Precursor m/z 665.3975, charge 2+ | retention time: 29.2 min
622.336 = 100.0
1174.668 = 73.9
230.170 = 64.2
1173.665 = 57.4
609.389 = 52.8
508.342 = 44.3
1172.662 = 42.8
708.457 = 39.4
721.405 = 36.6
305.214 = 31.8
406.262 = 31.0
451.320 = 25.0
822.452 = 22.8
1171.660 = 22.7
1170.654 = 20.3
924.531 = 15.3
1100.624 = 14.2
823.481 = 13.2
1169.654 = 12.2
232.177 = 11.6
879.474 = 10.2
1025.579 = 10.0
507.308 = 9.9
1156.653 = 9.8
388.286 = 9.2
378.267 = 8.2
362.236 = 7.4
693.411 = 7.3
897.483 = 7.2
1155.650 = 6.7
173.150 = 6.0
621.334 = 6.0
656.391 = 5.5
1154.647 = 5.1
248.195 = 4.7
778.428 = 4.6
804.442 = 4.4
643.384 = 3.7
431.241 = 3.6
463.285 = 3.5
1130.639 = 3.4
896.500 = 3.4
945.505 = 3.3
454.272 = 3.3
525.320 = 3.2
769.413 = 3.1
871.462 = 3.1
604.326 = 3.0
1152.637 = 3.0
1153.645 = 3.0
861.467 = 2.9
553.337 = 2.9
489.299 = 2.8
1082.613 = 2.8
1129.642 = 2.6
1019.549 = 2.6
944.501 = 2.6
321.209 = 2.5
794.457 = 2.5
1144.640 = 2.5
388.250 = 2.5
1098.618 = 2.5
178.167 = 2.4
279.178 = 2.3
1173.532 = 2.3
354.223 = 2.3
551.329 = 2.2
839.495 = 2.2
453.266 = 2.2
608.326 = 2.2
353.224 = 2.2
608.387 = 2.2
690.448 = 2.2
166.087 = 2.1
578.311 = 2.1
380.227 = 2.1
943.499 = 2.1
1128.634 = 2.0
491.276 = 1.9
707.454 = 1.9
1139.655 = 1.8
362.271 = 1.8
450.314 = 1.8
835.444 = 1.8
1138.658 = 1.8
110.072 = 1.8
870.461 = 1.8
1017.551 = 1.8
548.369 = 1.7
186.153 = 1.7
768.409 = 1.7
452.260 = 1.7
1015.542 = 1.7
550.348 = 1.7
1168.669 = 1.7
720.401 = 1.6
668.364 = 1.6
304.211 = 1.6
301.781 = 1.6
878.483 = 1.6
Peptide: (+304.21)-TTDVTGK(+304.21)
Confidence: 99%
Also possible: nothing close
Mods: a TMTpro tag on the N-terminus and a TMTpro tag on K7
Molecular formula: C45[13C]14H102N10[15N]4O19
Theoretical neutral mass: 1328.7797 Da
Precursor mass error: +0.6 ppm
Matched intensity: 47%
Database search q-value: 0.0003
Neutral mass: 1328.780 Da
Peak identities: 622.336 -> b3; 609.389 -> y3; 508.342 -> y2; 708.457 -> y4; 721.405 -> b4; 305.214 -> cleaved tag; 406.262 -> b1; 451.320 -> y1; 822.452 -> b5; 924.531 -> y6; 823.481 -> y5; 879.474 -> b6; 507.308 -> b2; 378.267 -> a1; 693.411 -> a4; 656.391 -> precursor-18^2+; 804.442 -> b5-18; 604.326 -> b3-18; 861.467 -> b6-18; 489.299 -> b2-18; 794.457 -> a5; 690.448 -> y4-18

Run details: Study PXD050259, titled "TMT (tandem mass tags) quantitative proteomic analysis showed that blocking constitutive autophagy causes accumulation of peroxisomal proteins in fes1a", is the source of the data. Species: Arabidopsis thaliana. Conditions of this sample: material: seedlings; medium: MS solid medium. The digestion used trypsin. Instrument: Q Exactive HF; fragmentation: HCD.